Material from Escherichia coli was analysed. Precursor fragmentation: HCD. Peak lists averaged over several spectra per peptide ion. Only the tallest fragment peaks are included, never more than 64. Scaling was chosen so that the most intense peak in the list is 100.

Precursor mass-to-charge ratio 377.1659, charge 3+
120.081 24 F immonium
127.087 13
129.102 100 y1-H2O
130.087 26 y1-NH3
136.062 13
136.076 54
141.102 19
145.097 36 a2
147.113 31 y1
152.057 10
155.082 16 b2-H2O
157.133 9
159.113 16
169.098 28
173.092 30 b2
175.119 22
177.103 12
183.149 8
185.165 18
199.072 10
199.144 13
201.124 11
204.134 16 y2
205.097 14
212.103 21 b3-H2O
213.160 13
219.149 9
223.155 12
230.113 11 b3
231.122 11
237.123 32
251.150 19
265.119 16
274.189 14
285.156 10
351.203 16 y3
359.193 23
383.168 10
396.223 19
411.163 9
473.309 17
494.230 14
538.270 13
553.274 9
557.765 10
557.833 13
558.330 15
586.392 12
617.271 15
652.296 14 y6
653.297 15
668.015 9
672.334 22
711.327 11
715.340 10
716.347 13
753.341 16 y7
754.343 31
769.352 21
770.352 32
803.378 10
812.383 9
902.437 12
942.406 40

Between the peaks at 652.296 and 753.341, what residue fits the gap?
The gap amounts to 101.045; the matching residue is threonine (T) at residue mass 101.048.

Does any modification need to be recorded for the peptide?
Yes, report oxidation on M4.

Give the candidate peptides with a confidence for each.
ATGM(+15.99)TDADFGK, 99%